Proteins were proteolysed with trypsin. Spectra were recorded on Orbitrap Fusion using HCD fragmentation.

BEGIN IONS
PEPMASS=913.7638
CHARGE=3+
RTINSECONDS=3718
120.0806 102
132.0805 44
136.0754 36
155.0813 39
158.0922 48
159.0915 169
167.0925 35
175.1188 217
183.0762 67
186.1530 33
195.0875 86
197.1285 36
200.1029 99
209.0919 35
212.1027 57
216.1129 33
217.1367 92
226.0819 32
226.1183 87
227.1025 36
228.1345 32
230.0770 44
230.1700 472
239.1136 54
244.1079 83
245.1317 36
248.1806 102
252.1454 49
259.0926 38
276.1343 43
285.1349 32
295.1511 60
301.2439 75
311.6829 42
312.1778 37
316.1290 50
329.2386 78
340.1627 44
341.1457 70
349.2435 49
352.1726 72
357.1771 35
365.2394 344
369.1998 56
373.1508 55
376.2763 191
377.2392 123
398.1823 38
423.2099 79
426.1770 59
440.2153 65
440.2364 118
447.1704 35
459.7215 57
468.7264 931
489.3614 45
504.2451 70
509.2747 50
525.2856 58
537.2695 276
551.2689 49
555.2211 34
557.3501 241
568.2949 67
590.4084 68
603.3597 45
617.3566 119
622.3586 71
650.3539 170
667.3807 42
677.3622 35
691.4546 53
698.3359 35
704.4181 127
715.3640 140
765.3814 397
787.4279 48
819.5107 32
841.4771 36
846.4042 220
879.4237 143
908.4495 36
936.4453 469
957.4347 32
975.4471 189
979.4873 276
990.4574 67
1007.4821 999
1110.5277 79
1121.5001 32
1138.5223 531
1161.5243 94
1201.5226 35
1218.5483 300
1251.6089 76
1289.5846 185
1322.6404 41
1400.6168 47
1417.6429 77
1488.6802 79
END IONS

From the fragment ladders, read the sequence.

Precursor m/z 913.7638 at 3+ works out to 2738.270 Da neutral mass.

The y series is read from the C-terminus and starts from water plus a proton (19.018):
y1 175.1188: +156.1010 = R
y2 312.1778: +137.0590 = H
y3 369.1998: +57.0220 = G
y4 440.2364: +71.0366 = A
y5 568.2949: +128.0585 = Q
y6 715.3640: +147.0691 = F
y7 846.4042: +131.0402 = M
y8 975.4471: +129.0429 = E
y9 1161.5243: +186.0772 = W
y10 1218.5483: +57.0240 = G
y11 1289.5846: +71.0363 = A
y12 1417.6429: +128.0583 = Q
y13 1488.6802: +71.0373 = A
From the last y ion to the whole peptide (MH+): 1250.60 = a gap that this step does not resolve

The b series is read from the N-terminus and starts from a proton (1.007):
b1 377.2392: +376.2319 = F with the terminal +229.16
b2 537.2695: +160.0303 = C(+57.02)
b3 650.3539: +113.0844 = L/I
b4 765.3814: +115.0275 = D
b5 879.4237: +114.0423 = N
b6 936.4453: +57.0216 = G
b7 1007.4821: +71.0368 = A
b8 1138.5223: +131.0402 = M
b9 1251.6089: +113.0866 = L/I
b10 1322.6404: +71.0315 = A

Match: (+229.16)-FC(+57.02)IDNGAMIAQAGWEMFQAGHR, calculated mass 2738.272 Da. Caveat: nothing in these steps tells L from I.

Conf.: 99%
Fragment assignments:
175.12	y1 +R
312.18	y2 +H
369.20	y3 +G
440.24	y4 +A
568.29	y5 +Q
715.36	y6 +F
846.40	y7 +M
975.45	y8 +E
1161.52	y9 +W
1218.55	y10 +G
1289.58	y11 +A
1417.64	y12 +Q
1488.68	y13 +A
377.24	b1 +(+229.16)-F
537.27	b2 +C(+57.02)
650.35	b3 +I
765.38	b4 +D
879.42	b5 +N
936.45	b6 +G
1007.48	b7 +A
1138.52	b8 +M
1251.61	b9 +I
1322.64	b10 +A
158.09	y1-17
295.15	y2-17
352.17	y3-17
423.21	y4-17
551.27	y5-17
276.13	y5-17^2
698.34	y6-17
957.43	y8-18
1201.52	y10-17
1400.62	y12-17
990.46	b7-17
1121.50	b8-17
349.24	a1
509.27	a2
622.36	a3
908.45	a6
979.49	a7
1110.53	a8
167.09	GH-28 internal
195.09	GH internal
200.10	AQ internal
216.11	GW-28 internal
217.14	MI-28 internal
230.08	DN internal
244.11	GW internal
245.13	MI internal
316.13	WE internal
373.15	GWE internal
447.17	WEM internal
120.08	immonium F
159.09	immonium W
230.17	tag ion